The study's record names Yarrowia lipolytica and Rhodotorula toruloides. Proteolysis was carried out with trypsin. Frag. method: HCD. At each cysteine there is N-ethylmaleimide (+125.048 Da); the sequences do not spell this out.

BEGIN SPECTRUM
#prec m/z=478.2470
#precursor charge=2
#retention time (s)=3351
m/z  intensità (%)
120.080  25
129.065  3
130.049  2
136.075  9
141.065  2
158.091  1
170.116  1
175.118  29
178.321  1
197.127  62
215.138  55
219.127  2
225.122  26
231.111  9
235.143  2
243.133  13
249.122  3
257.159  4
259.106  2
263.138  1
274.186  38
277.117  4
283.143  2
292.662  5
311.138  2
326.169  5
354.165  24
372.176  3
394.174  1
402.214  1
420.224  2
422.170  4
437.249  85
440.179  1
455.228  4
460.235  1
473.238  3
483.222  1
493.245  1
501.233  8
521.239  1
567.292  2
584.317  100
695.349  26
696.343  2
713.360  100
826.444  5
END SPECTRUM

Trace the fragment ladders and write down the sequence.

The neutral mass is 954.479 Da for the 2+ precursor at m/z 478.2470.

y ions, from the C-terminus, starting at water plus a proton (19.018):
y1 175.118: +156.100 = R
y2 274.186: +99.068 = V
y3 437.249: +163.063 = Y
y4 584.317: +147.068 = F
y5 713.360: +129.043 = E
y6 826.444: +113.084 = L/I
MH+ - last y ion: 129.04 = E

In the b series, reading runs from the N-terminus and begins at a proton (1.007):
b2 243.133: +242.126 = a gap that fits E + L/I, or K + N (order open)
b3 372.176: +129.043 = E

The spectrum matches ELEFYVR, whose calculated mass is 954.481 Da. Note that the steps do not separate L from I.

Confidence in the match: 0.99
Peak assignments: 175.118: y1 | 274.186: y2 | 437.249: y3 | 584.317: y4 | 292.662: y4++ | 713.360: y5 | 826.444: y6 | 243.133: b2 | 372.176: b3 | 158.091: y1-NH3 | 257.159: y2-NH3 | 420.224: y3-NH3 | 567.292: y4-NH3 | 695.349: y5-H2O | 225.122: b2-H2O | 354.165: b3-H2O | 501.233: b4-H2O | 215.138: a2 | 235.143: internal-YV-CO | 249.122: internal-EF-CO | 259.106: internal-EF-H2O | 263.138: internal-YV | 277.117: internal-EF | 283.143: internal-FY-CO | 311.138: internal-FY | 422.170: internal-EFY-H2O | 440.179: internal-EFY | 120.080: immonium F | 136.075: immonium Y